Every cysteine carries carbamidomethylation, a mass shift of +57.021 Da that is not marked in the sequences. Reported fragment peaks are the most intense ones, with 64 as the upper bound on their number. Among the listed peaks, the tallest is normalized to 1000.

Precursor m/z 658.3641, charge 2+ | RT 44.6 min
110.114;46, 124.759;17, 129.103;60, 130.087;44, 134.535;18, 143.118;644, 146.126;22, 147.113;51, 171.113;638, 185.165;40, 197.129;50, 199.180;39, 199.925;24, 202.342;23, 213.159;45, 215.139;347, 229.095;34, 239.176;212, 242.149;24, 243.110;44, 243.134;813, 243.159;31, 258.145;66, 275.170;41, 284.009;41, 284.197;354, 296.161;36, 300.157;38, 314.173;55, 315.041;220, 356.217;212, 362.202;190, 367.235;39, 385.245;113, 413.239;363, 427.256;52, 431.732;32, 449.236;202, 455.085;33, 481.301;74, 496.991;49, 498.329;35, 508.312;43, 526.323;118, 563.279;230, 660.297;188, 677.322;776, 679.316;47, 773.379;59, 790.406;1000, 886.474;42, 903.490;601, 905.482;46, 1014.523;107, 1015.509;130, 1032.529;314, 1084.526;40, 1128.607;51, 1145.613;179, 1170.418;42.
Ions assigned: 147.11 [y1], 275.17 [y2], 362.20 [y3], 449.24 [y4], 563.28 [y5], 677.32 [y6], 790.41 [y7], 903.49 [y8], 1032.53 [y9], 1145.61 [y10], 171.11 [b2], 284.20 [b3], 413.24 [b4], 526.32 [b5], 129.10 [y1-H2O], 130.09 [y1-NH3], 258.15 [y2-NH3], 660.30 [y6-NH3], 773.38 [y7-NH3], 1014.52 [y9-H2O], 1015.51 [y9-NH3], 508.31 [b5-H2O], 143.12 [a2], 385.25 [a4], 498.33 [a5], 185.17 [internal-VL-CO], 213.16 [internal-VL], 215.14 [internal-LE-CO], 229.10 [internal-NN], 243.13 [internal-LE], 356.22 [internal-LEI]
Hits:
1) AVLEILNNSSQK: secure, 99%
Mods: none; Chemical formula: C56H98N16O20; Monoisotopic mass: 1314.7143 Da; Bond coverage: 10 of 11; Protein match: Clarin-3 (CLRN3, Q8NCR9); Location: 76-87; Taxon: Homo sapiens; Neutral mass: 1314.714 Da; Order taken from the database: A1-V2

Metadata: The biological material was derived from Homo sapiens. Fragment ions were generated by HCD.